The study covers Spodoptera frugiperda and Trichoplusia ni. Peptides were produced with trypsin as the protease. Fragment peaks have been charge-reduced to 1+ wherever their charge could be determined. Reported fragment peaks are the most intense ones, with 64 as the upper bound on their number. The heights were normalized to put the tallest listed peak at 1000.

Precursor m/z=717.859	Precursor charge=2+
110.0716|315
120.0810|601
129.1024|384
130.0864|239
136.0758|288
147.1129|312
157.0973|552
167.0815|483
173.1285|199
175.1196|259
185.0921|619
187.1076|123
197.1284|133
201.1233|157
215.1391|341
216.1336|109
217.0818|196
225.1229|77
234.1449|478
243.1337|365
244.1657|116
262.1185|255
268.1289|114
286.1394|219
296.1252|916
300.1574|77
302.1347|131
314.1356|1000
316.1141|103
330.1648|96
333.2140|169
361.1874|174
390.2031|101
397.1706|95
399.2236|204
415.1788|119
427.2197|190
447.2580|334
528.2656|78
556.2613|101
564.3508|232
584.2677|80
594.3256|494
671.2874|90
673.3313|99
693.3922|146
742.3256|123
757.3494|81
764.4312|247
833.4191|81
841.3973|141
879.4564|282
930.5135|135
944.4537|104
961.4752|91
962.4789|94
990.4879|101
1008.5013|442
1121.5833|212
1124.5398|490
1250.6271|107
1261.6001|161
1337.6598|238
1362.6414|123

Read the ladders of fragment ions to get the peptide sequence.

The precursor ion (m/z 717.859, charge 2+) has a neutral mass of 1433.703 Da.

y ions, from the C-terminus, starting at water plus a proton (19.018):
y1 147.1129: +128.0951 = K
y2 234.1449: +87.0320 = S
y3 333.2140: +99.0691 = V
y4 447.2580: +114.0440 = N
y5 594.3256: +147.0676 = F
y6 693.3922: +99.0666 = V
y7 764.4312: +71.0390 = A
y8 879.4564: +115.0252 = D
y9 1008.5013: +129.0449 = E
y10 1121.5833: +113.0820 = L/I
y11 1250.6271: +129.0438 = E
y12 1337.6598: +87.0327 = S
Subtracting the last y ion from MH+: 97.05 = P

b ions in order from the N-terminus, measured from a proton (1.007):
b2 185.0921: +184.0848 = possibly P + S
b3 314.1356: +129.0435 = E
b4 427.2197: +113.0841 = L/I
b5 556.2613: +129.0416 = E
b6 671.2874: +115.0261 = D
b7 742.3256: +71.0382 = A
b8 841.3973: +99.0717 = V

Peptide: PSEIEDAVFNVSK | calculated mass: 1433.704 Da. The steps do not tell L from I, so the letters chosen there are not shown by the ladders.

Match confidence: secure, 99%
Matched peaks:
314.1356 b(3)
296.1252 b(3)-H2O
185.0921 b(2)
120.0810 imm F
157.0973 a(2)
594.3256 y(5)
167.0815 b(2)-H2O
234.1449 y(2)
1008.5013 y(9)
129.1024 y(1)-H2O
243.1337 internal-EI
215.1391 internal-EI-CO
447.2580 y(4)
147.1129 y(1)
879.4564 y(8)
262.1185 internal-FN
764.4312 y(7)
130.0864 y(1)-NH3
1337.6598 y(12)
286.1394 a(3)
1121.5833 y(10)
399.2236 a(4)
217.0818 internal-SE
427.2197 b(4)
361.1874 internal-VFN
333.2140 y(3)
693.3922 y(6)
841.3973 b(8)
187.1076 internal-VS
742.3256 b(7)
216.1336 y(2)-H2O
1250.6271 y(11)
316.1141 internal-EDA
990.4879 y(9)-H2O
556.2613 b(5)
330.1648 internal-SEI
671.2874 b(6)
528.2656 a(5)
225.1229 internal-EI-H2O